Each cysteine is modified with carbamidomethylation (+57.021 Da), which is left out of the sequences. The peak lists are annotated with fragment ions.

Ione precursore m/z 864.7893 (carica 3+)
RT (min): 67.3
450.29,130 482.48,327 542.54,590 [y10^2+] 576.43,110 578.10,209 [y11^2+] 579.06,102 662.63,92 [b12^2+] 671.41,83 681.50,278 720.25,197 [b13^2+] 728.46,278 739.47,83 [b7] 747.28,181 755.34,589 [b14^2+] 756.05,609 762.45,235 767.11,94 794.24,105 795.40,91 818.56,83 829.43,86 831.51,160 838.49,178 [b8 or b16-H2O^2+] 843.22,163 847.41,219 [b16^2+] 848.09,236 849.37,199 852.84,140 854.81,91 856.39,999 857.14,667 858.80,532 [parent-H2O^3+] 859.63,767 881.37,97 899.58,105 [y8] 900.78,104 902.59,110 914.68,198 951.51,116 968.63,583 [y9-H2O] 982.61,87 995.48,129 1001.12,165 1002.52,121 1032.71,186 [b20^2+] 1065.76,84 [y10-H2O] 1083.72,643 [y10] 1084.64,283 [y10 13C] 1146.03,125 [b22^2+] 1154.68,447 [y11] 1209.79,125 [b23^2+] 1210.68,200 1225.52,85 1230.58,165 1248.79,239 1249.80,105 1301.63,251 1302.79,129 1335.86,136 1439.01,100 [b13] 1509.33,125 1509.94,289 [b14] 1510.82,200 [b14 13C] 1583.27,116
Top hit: PLSLSQIVENIEDAPSPDASLLQR (90%)
Calculated monoisotopic mass: 2591.3443 Da
Error: +0.7 ppm
Explained intensity: 40%
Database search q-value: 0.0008
Neutral mass: 2591.346 Da
Residues the ladder does not order: P1-I7, V8-E12, P15-S16, P17-S20

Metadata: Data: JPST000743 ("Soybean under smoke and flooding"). The peptides come from proteins digested with trypsin. Mass spectrometer: LTQ Orbitrap. Fragment m/z values are accurate only to about 0.5.